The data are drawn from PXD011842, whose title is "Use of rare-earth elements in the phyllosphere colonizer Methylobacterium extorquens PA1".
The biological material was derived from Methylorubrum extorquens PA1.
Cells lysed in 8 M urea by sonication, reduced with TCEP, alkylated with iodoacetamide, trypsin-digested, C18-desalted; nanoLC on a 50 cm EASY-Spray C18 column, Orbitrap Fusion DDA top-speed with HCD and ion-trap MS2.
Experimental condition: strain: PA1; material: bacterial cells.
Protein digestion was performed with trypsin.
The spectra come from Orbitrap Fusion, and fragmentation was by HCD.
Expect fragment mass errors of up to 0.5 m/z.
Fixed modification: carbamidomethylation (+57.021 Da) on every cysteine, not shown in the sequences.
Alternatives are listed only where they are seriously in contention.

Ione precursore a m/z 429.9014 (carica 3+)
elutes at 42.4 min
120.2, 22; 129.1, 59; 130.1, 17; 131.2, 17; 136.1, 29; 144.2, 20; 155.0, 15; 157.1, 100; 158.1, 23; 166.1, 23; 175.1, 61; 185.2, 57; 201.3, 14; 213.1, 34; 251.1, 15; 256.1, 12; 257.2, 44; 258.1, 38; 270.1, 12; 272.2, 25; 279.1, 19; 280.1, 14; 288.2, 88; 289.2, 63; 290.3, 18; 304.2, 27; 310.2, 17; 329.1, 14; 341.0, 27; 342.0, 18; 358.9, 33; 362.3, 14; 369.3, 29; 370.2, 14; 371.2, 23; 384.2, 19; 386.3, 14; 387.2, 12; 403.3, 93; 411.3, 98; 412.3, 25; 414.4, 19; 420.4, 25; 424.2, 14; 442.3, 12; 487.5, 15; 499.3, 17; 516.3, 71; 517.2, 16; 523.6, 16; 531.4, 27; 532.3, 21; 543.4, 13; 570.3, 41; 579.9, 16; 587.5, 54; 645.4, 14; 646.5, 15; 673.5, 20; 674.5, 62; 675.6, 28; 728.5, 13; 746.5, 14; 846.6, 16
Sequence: AIAGETASAIVER
Assignment confidence: confident
PTMs: none | Monoisotopic mass: 1286.6830 Da | Precursor error: -0.5 ppm | Bond coverage: 10 of 12 | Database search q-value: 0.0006 | From protein: ATP synthase subunit b 2 (atpF2, A9VYW8) | Organism: Methylorubrum extorquens | Order not shown by the fragments: A1-I2, G4-E5
Interpreted peaks:
m/z 157.1: a2 or y1-H2O
m/z 175.1: y1
m/z 185.2: b2
m/z 256.1: b3
m/z 272.2: b6(2+)
m/z 304.2: y2
m/z 403.3: y3
m/z 442.3: b5
m/z 499.3: y4-NH3
m/z 516.3: y4
m/z 517.2: y4 isotope
m/z 543.4: b6
m/z 587.5: y5
m/z 674.5: y6
m/z 675.6: y6 isotope
m/z 846.6: y8